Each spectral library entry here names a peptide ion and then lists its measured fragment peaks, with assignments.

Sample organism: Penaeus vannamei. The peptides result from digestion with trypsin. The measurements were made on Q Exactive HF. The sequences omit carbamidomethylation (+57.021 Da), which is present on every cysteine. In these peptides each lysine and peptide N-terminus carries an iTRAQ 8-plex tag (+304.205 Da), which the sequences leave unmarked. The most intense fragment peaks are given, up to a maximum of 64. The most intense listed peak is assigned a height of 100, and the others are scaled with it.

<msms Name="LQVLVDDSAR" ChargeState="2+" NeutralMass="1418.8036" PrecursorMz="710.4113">
<mass>101.071 102.055 110.071 130.065 133.043 136.076 139.086 140.032 141.093 143.101 143.110 145.099 147.077 147.110 149.117 157.097 158.093 159.090 159.105 163.111 175.119 201.182 203.183 205.190 213.087 219.192 221.194 223.201 243.109 246.156 253.079 255.085 305.208 313.122 323.218 333.188 376.242 384.157 390.299 404.129 404.278 418.292 420.238 448.214 451.314 475.167 532.187 546.352 565.360 581.352 645.418 676.424 682.401 743.398 775.395 791.451 874.460 985.515 1002.526 1114.503 1115.604 1117.590 1201.628 1277.705</mass>
<y>7.3 7.5 32.7 6.4 6.6 22.3 14.7 6.3 20.3 15.4 7.5 23.8 6.1 18.9 13.0 10.9 6.1 13.8 10.1 16.0 39.1 46.6 25.0 18.0 22.2 35.6 23.0 17.1 7.5 6.9 100.0 25.1 27.5 6.0 10.2 25.5 10.3 10.4 9.8 14.4 12.6 54.9 6.1 19.6 47.8 13.9 8.9 13.9 6.9 12.8 9.9 16.7 7.2 7.5 10.6 24.4 9.9 7.3 18.5 10.2 36.1 7.0 9.4 9.0</y>
<annotation>"imm(Q)" "" "" "" "" "" "" "" "" "" "" "" "" "" "" "" "y1-NH3" "" "" "" "y1" "" "" "" "" "" "" "" "" "y2" "" "" "" "" "" "y3" "" "" "a1" "" "" "b1" "" "y4" "" "" "" "b2" "" "" "b3" "" "" "" "y7" "" "y8" "" "y9" "" "" "" "" ""</annotation>
</msms>
Certainty: 0.99

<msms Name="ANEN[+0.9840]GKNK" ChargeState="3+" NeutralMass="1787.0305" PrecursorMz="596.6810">
<mass>110.071 139.087 141.093 143.101 143.110 145.100 145.110 147.110 157.097 158.081 159.104 160.088 161.110 163.111 175.119 188.110 201.182 203.183 205.191 219.192 221.194 223.201 305.209 321.200 323.217 376.246 420.237 433.267 451.316 490.290 527.841 547.841 548.336 563.835 564.319 565.363 574.290 585.360 590.683 591.013 619.328 669.876 678.375 733.412 733.915 734.352 741.920 742.420 750.480 784.415 784.928 785.432 785.934 812.459 813.466 814.469 814.969 821.463 822.472 823.457 823.978 887.423 1179.627 1266.676</mass>
<y>17.2 5.2 16.5 23.9 10.9 30.6 13.0 17.1 6.3 9.9 18.3 10.5 11.0 22.8 8.4 6.9 100.0 32.1 8.7 76.9 25.9 8.2 26.4 5.8 12.5 17.6 5.5 8.8 20.4 7.8 42.0 4.9 8.0 24.3 47.7 8.3 19.0 7.1 8.2 12.3 10.8 5.4 5.5 5.9 12.3 27.2 4.9 49.6 8.8 5.3 5.4 18.7 20.6 5.3 7.1 13.9 15.8 7.3 11.1 21.2 17.0 7.3 6.8 5.2</y>
<annotation>"" "" "" "" "" "" "" "" "" "" "" "" "" "" "" "" "" "" "" "" "" "" "whole tag" "" "" "b1" "" "" "y1" "b2" "y4++" "" "y2-NH3" "" "" "y2" "" "y5++" "precursor-H2O+++" "precursor-NH3+++" "b3" "" "" "" "" "b4" "" "" "" "" "" "" "" "" "" "" "" "" "" "" "" "" "" ""</annotation>
</msms>
Certainty: 0.99

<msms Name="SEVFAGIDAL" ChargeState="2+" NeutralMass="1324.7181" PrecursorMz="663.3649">
<mass>102.055 110.072 130.065 132.102 136.076 139.086 141.093 143.101 143.118 145.099 147.110 157.134 158.081 159.076 159.091 160.088 163.098 163.111 171.113 177.086 187.071 199.108 201.124 201.182 203.139 203.183 219.113 219.193 221.194 223.201 229.117 242.150 247.128 253.078 272.173 276.134 286.139 300.155 305.207 318.167 357.176 374.229 384.212 392.240 404.276 418.291 419.733 434.247 448.242 451.314 521.282 565.328 592.360 619.350 620.351 739.422 749.408 767.419 810.460 838.459 894.484 895.478 981.499 1123.591</mass>
<y>7.9 8.6 8.3 34.3 9.5 5.6 10.4 6.4 23.2 13.9 10.0 6.2 7.8 26.7 10.9 9.9 6.6 7.2 22.1 9.6 30.2 5.7 9.7 16.9 23.3 10.0 5.9 15.2 8.5 5.9 19.3 5.3 5.6 12.1 6.1 8.5 29.3 7.5 14.9 5.3 22.5 5.4 15.7 13.7 5.4 18.9 13.1 6.2 8.4 20.8 40.0 5.8 11.2 5.8 89.4 7.4 6.8 57.6 6.1 36.9 6.3 100.0 7.1 17.8</y>
<annotation>"imm(E)" "" "" "y1" "" "" "" "" "int(GI-CO)" "" "" "" "" "int(DA-CO)" "" "" "" "" "int(GI)" "" "int(DA)" "" "int(EV-CO)" "" "y2" "" "int(FA)" "" "" "" "int(EV)" "int(AGI)" "" "" "" "int(FAG)" "int(GID)" "y3-H2O" "" "y3" "int(AGID)" "" "" "b1" "" "" "" "" "" "" "b2" "" "a3" "" "b3" "a4" "b4-H2O" "b4" "a5" "b5" "" "b6" "" "b8"</annotation>
</msms>
Certainty: 0.99

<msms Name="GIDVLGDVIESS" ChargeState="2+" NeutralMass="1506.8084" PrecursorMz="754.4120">
<mass>102.055 106.050 110.071 136.076 143.101 145.099 157.061 157.097 159.091 171.076 175.071 175.118 183.149 185.165 187.107 189.087 193.082 199.071 201.183 211.144 213.159 215.139 217.082 219.192 226.118 243.134 244.132 253.079 255.086 259.092 268.093 272.125 286.102 286.139 301.429 304.116 305.210 345.209 362.231 385.209 401.752 418.290 430.261 433.137 447.321 451.314 475.315 487.776 546.222 589.340 590.344 661.417 688.411 689.412 689.548 802.497 859.514 957.305 973.545 974.545 1045.620 1072.604 1073.613 1186.700</mass>
<y>5.3 15.3 2.8 5.1 4.2 6.4 5.0 5.5 3.0 3.3 8.5 2.5 3.7 5.3 3.7 3.5 17.4 6.8 6.4 2.6 3.1 7.9 4.7 7.0 2.9 19.0 2.8 12.7 5.7 4.1 13.5 4.5 9.7 15.5 2.5 5.9 5.0 12.6 7.2 5.7 18.5 2.8 5.0 6.9 2.9 9.0 11.0 4.5 2.7 2.7 35.3 3.3 4.5 46.4 2.4 21.5 8.3 2.6 5.5 100.0 4.2 3.2 45.0 7.0</y>
<annotation>"imm(E)" "y1" "" "" "" "" "" "" "" "" "y2-H2O" "" "" "int(VL-CO)" "" "int(ES-CO)" "y2" "int(ES-H2O)" "" "" "int(VL)" "int(IE-CO)" "int(ES)" "" "" "int(IE)" "" "" "" "" "" "int(GDV)" "" "int(LGD)" "" "y3-H2O" "whole tag" "" "b1" "int(DVLG)" "" "" "" "" "a2" "" "b2" "" "" "" "b3" "a4" "" "b4" "" "b5" "b6" "" "" "b7" "a8" "" "b8" "b9"</annotation>
</msms>
Certainty: 0.99

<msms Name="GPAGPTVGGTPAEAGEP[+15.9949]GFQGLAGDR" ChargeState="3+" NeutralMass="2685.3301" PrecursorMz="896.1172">
<mass>110.071 141.103 145.099 147.110 169.097 171.076 175.119 187.071 201.182 212.103 219.193 238.119 270.145 290.149 298.140 305.208 327.128 347.168 362.231 369.178 384.224 418.204 429.704 433.754 446.202 451.316 471.269 480.123 517.257 530.321 549.144 555.243 572.271 575.830 587.344 588.310 625.343 656.315 689.870 716.370 721.342 767.433 785.448 794.373 858.397 863.441 866.508 884.513 920.463 941.531 998.554 1016.491 1033.507 1055.590 1071.612 1081.593 1099.601 1143.534 1162.556 1219.571 1290.610 1311.630 1419.667 1587.741</mass>
<y>7.3 12.1 8.4 5.5 27.1 9.5 24.9 5.4 10.3 9.2 8.8 5.5 5.6 5.9 38.0 8.3 6.7 11.6 18.0 13.5 7.8 17.6 5.8 15.1 7.8 5.5 7.3 9.6 26.7 20.1 8.5 10.4 16.5 9.2 23.7 27.3 5.4 8.8 6.5 14.0 6.3 13.6 19.4 5.8 8.4 6.4 5.7 24.7 8.6 9.5 12.4 5.4 100.0 9.4 7.2 14.3 37.2 9.4 7.1 32.0 18.9 7.5 7.0 12.4</y>
<annotation>"" "int(PA-CO)" "" "" "int(PA)" "int(P[+15.9949]G)" "y1" "int(GE)" "" "" "" "" "int(TPA)" "y2" "int(PAE)" "" "" "y3" "b1" "int(PAEA)" "" "y4" "" "" "int(P[+15.9949]GFQ)" "" "" "" "y10++" "b3" "" "int(PAEAGE)" "" "" "b4" "y6" "" "" "" "y7" "" "b6-H2O" "b6" "y16++" "" "y8" "b7-H2O" "b7" "y9" "b8" "b9" "y10-NH3" "y10" "" "a10" "b10-H2O" "b10" "" "y11" "y12" "y13" "" "y14" "y16"</annotation>
</msms>
Certainty: 0.90